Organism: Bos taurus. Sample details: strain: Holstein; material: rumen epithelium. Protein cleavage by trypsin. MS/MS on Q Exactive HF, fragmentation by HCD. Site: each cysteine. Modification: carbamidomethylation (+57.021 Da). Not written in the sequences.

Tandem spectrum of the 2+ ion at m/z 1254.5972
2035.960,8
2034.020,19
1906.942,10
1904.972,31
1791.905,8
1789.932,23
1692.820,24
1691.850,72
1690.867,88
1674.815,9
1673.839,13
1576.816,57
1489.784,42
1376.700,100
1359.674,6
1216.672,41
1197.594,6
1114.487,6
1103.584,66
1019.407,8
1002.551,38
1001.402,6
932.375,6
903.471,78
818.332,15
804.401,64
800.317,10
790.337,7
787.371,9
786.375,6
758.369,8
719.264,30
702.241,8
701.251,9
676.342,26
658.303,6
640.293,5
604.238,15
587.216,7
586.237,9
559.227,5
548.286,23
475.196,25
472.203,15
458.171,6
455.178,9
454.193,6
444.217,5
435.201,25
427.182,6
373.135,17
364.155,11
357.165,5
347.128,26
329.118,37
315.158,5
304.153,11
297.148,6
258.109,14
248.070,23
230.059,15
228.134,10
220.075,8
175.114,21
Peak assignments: 435.201 [y3], 548.286 [y4], 676.342 [y5], 804.401 [y6], 903.471 [y7], 1103.584 [y9], 1216.672 [y10], 1376.700 [y11], 1489.784 [y12], 1576.816 [y13], 1690.867 [y14], 1789.932 [y15], 1904.972 [y16], 248.070 [b2], 475.196 [b4], 604.238 [b5], 719.264 [b6], 818.332 [b7], 932.375 [b8], 1019.407 [b9], 787.371 [y6-NH3], 1359.674 [y11-NH3], 1673.839 [y14-NH3], 230.059 [b2-H2O], 458.171 [b4-NH3], 587.216 [b5-NH3], 701.251 [b6-H2O], 702.241 [b6-NH3], 800.317 [b7-H2O], 1001.402 [b9-H2O], 1114.487 [b10-H2O], 220.075 [a2], 790.337 [a7], 228.134 [int(VQ)], 258.109 [int(QE)], 373.135 [int(QED)], 472.203 [int(VQED)]
Peptide candidates: {"CSVQEDVNSLCLTVVQQLMER": "firm"}
Elemental formula: C102H174N30O37S3 | Calculated monoisotopic mass: 2507.1818 Da | Share of listed intensity explained: 71% | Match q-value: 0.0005 | Peptide ends: one end was not made by the enzyme